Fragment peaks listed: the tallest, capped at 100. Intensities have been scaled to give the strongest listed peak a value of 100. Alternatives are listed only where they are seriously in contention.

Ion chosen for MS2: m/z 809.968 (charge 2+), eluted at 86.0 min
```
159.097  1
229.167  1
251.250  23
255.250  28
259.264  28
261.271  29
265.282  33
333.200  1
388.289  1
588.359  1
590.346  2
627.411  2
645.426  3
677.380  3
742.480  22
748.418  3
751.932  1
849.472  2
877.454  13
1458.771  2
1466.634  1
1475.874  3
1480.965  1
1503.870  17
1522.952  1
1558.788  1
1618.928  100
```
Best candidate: (+304.21)-LGDSAEPPK(+304.21)P
Confidence: near certain
Runners-up: none in contention
Modifications: a TMTpro tag on the N-terminus and a TMTpro tag on K9 | Molecular formula: C60[13C]14H121N13[15N]4O22 | Calculated mass: 1617.9223 Da | Matched intensity: 51% | Bonds covered: 6 of 9 | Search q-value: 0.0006 | Neutral mass: 1617.921 Da | Order not fixed by the main ion series: L1-D3, P8-K9
Identified fragments:
parent: 1618.928
y4: 742.480
b9: 1503.870
b6: 877.454
b5: 748.418
y3: 645.426
b4: 677.380
a9: 1475.874
b3: 590.346

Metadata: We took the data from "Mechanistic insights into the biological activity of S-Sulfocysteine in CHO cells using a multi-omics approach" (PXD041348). This one is from Cricetulus griseus. The sample: run type: fraction series; strain: CHO-K1 GS; material: cells; extract: tryptic peptides, high pH reversed-phase fraction; fraction: fraction 2. Proteins were proteolysed with trypsin. Recorded on timsTOF Pro.